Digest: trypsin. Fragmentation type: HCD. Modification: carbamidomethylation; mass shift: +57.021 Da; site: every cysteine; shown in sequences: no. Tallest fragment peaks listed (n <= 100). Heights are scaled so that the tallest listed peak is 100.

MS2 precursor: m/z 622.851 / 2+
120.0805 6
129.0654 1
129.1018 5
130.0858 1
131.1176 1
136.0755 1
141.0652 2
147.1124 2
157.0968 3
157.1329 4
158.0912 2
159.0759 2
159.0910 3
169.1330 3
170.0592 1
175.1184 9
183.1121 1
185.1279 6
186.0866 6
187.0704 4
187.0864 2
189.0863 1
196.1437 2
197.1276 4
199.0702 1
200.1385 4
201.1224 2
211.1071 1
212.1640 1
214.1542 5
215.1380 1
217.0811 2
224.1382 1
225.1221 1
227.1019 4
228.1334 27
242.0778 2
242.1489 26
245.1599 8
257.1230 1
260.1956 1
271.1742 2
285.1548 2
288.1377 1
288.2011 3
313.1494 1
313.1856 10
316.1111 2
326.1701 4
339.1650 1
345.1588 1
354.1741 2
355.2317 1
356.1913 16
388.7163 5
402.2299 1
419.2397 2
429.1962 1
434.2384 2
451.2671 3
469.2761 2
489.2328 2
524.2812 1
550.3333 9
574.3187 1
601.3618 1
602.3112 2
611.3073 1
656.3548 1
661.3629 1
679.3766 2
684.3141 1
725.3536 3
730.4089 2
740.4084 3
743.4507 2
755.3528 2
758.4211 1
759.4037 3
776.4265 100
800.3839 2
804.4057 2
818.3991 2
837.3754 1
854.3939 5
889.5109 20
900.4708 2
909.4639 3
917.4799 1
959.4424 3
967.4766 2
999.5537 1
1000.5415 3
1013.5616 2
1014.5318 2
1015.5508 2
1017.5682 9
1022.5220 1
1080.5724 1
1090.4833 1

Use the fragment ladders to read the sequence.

Neutral precursor mass: 1243.687 Da, from m/z 622.851 at charge 2+.

y ladder, read from the C-terminal end, beginning with water plus a proton (19.018):
y1 175.1184: +156.1006 = R
y2 288.2011: +113.0827 = L/I
y3 451.2671: +163.0660 = Y
y4 550.3333: +99.0662 = V
y5 679.3766: +129.0433 = E
y6 776.4265: +97.0499 = P
y7 889.5109: +113.0844 = L/I
y8 1017.5682: +128.0573 = Q
Whole peptide (MH+) minus the last y ion: 227.13 = a gap that could be A + R, or L/I + N, or Q + V

b ladder, starting at 1.007 for a proton, read from the N-terminus:
b2 228.1334: +227.1261 = a gap that could be A + R, or L/I + N, or Q + V
b3 356.1913: +128.0579 = Q
b4 469.2761: +113.0848 = L/I

Combined: <227.1261>QLPEVYLR. These steps give only the mass of each gap. Any L could be I.

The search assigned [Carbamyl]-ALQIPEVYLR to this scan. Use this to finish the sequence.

227.1261 Da is [Carbamyl]-AL, whose residues add up to 227.127.
Total: 1243.692 Da calculated, 1243.687 Da from the precursor.

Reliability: 99%
Fragment assignments:
* 776.4265 = y6
* 228.1334 = b2
* 242.1489 = int(LQ)
* 889.5109 = y7
* 356.1913 = b3
* 175.1184 = y1
* 550.3333 = y4
* 1017.5682 = y8
* 214.1542 = int(LQ-CO)
* 388.7163 = y6^2
* 326.1701 = int(PEV)
* 200.1385 = a2
* 227.1019 = int(PE)
* 288.2011 = y2
* 759.4037 = y6-NH3
* 451.2671 = y3
* 1000.5415 = y8-NH3
* 679.3766 = y5
* 489.2328 = int(PEVY)
* 434.2384 = y3-NH3
* 469.2761 = b4
* 271.1742 = y2-NH3
* 158.0912 = y1-NH3
* 136.0755 = Y immonium
* 999.5537 = y8-H2O
* 758.4211 = y6-H2O
* 661.3629 = y5-H2O
* 355.2317 = int(LQI)
* 339.1650 = b3-NH3